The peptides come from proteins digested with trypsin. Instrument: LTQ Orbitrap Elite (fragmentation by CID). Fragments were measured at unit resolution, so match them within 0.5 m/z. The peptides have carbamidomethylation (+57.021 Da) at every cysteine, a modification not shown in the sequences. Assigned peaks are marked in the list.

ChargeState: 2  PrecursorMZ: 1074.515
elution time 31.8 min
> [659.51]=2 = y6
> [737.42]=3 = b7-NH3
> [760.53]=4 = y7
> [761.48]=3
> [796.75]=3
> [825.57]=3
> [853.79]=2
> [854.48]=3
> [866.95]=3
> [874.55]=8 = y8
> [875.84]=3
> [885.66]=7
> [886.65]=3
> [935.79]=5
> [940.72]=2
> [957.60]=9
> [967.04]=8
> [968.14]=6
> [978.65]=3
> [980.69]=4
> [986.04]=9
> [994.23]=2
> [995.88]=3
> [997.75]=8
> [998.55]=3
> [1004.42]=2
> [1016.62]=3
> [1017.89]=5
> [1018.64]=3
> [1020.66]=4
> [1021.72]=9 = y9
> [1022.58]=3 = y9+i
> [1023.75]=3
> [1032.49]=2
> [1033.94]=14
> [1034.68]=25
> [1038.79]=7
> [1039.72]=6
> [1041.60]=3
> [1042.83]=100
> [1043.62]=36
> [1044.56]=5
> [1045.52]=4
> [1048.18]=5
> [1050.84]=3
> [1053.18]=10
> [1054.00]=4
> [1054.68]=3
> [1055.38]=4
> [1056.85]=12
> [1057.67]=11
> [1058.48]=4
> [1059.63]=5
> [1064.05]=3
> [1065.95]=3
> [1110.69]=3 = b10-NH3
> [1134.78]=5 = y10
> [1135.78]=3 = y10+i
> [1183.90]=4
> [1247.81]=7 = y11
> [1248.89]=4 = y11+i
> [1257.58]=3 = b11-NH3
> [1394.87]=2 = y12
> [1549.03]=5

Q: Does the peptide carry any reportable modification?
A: Yes. To report: oxidation on M11.

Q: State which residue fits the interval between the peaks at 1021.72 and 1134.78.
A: With a residue mass of 113.08, leucine or isoleucine (L/I) matches the gap of 113.06.

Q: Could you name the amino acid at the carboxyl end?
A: It is arginine (R).

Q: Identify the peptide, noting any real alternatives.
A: NTYGTGCFLLM[Oxidation]NTGKEAVR - 99%

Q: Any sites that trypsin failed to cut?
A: After K15; 1 in total.

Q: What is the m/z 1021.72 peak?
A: The peak at m/z 1021.72 is y9: the last 9 residues (MNTGKEAVR), charge 1+.

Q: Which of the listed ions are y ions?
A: y6, y7, y8, y9, y10, y11 and y12.